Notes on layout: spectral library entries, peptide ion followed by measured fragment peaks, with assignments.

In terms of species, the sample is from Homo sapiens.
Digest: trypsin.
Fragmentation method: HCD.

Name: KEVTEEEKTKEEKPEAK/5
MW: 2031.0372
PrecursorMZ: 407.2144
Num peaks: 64
129.102 100 y1-H2O
130.050 5
130.086 11 y1-NH3
141.102 7
147.077 6
147.113 16 y1
147.594 5
156.600 5
165.113 7
175.119 9
183.113 7
201.123 5 y2-NH3
203.103 6 int(TE-CO)
213.087 6 int(TE-H2O)
213.123 6
218.150 36 y2
222.626 6 y4++
226.119 5
227.103 9 int(PE)
230.150 8 a2
231.097 10 int(TE)
240.134 34 b2-H2O
241.082 8 int(EE-H2O)
241.118 16 b2-NH3
258.145 12 b2
259.092 6 int(EE)
298.139 8 int(PEA)
325.429 5
329.181 5 y3-H2O
329.218 5 a3
339.203 11 b3-H2O
340.187 11 b3-NH3
341.181 5
342.189 5 y6-H2O++
347.192 5 y3
357.213 26 b3
385.872 8
391.558 6
394.715 5
400.879 10
404.261 15
423.223 6
433.570 8
439.574 5 y11+++
440.250 17 b4-H2O
444.245 38 y4
458.261 12 b4
470.224 6
470.580 5
476.584 27
487.748 16
507.764 7
508.259 8
513.595 8
513.928 11
517.345 7
519.598 18
530.287 8 y9++
572.341 5 y5
594.337 6 y10++
638.351 8
660.332 6
701.384 5 y6
830.425 7 y7
Estimated probability: 99%